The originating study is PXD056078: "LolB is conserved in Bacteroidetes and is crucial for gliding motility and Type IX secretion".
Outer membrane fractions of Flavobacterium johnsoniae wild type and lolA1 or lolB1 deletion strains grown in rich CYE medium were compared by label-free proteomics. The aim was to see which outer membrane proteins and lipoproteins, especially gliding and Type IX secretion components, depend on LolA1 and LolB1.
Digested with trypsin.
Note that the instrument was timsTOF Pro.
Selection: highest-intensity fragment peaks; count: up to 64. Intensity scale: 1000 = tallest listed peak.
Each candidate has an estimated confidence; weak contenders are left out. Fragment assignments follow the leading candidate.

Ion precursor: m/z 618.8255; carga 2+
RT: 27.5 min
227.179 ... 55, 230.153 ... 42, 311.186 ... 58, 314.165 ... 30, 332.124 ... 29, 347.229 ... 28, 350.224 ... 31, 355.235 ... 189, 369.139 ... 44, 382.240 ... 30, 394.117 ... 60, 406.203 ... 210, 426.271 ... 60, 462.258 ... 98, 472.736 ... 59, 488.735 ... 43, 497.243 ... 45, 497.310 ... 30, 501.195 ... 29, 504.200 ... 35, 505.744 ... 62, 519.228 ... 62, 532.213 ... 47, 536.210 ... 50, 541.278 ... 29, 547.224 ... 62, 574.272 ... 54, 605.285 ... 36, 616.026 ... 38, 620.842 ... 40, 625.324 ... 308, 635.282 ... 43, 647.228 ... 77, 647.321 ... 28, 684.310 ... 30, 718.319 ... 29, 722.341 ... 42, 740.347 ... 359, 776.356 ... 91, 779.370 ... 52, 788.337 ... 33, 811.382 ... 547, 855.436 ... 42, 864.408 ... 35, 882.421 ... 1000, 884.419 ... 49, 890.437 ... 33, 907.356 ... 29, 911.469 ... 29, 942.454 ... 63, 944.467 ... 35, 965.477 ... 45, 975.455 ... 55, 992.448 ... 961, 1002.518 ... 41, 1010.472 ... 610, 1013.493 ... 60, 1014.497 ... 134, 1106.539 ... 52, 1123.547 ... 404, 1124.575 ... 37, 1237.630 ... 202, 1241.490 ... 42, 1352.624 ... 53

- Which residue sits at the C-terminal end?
  Lysine (K).

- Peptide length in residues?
  Its length is 11 residues.

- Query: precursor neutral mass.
  It comes to 1235.636 Da, via (m/z − 1.00728) × 2.

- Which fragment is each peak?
    347.229 y3 +VTK
  462.258 y4 +D
  625.324 y5 +Y
  740.347 y6 +D
  811.382 y7 +A
  406.203 y7²⁺
  882.421 y8 +A
  1010.472 y9 +Q
  505.744 y9²⁺
  1123.547 y10 +L
  227.179 b2 +LL
  355.235 b3 +Q
  426.271 b4 +A
  497.310 b5 +A
  890.437 b8 +DYD
  230.153 y2-H2O
  722.341 y6-H2O
  864.408 y8-H2O
  1106.539 y10-NH3

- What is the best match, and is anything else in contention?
  * LLQAADYDVTK	99%

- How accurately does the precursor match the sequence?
  Error in ppm: -2.7 (calculated m/z 618.8272).

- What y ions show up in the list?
  y3, y4, y5, y6, y7, y8, y9 and y10.

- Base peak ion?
  The identity of the m/z 882.421 peak is y8: the last 8 residues (AADYDVTK), charge 1+.